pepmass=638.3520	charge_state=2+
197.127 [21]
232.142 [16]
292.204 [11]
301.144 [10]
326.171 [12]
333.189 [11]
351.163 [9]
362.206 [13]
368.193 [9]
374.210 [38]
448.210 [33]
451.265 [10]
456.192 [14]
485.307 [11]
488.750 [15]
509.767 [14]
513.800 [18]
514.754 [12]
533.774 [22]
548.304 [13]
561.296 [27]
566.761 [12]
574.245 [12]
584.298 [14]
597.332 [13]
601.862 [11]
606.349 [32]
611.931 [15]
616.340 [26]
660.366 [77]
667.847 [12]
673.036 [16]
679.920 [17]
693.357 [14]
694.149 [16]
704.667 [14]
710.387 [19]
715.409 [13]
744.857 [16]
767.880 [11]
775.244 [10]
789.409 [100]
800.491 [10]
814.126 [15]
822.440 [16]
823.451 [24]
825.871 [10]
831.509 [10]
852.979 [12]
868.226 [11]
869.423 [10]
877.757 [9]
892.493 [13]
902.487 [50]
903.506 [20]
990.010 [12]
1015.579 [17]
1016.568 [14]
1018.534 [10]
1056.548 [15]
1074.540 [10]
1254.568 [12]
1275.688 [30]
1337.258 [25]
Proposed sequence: M[+15.9949]LLLEVISGER
Probability: 99%
Mods: oxidation on M1 | Calculated mass: 1274.6904 Da | Precursor neutral mass: 1274.689 Da | Peptide ends: one end was not made by the enzyme | Order not shown by the fragments: M1-L2, S8-R11
Ions assigned:
y4 448.210
y5 561.296
y6 660.366
y7 789.409
y8 902.487
y9 1015.579
b3 374.210
b5 616.340
b6 715.409
b2-CH4SO 197.127
prec-CH4SO^2+ 606.349
prec 1275.688

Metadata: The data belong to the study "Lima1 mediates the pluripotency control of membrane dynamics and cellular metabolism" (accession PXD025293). The biological material was derived from Mus musculus. The sample: treatment: proximity-dependent biotinylation of Lima1 interactors; extract: anti-biotin antibody enrichment of biotinylated peptides. Cleaved with trypsin. Note that the instrument was timsTOF Pro. Fragment peaks have been charge-reduced to 1+ wherever their charge could be determined.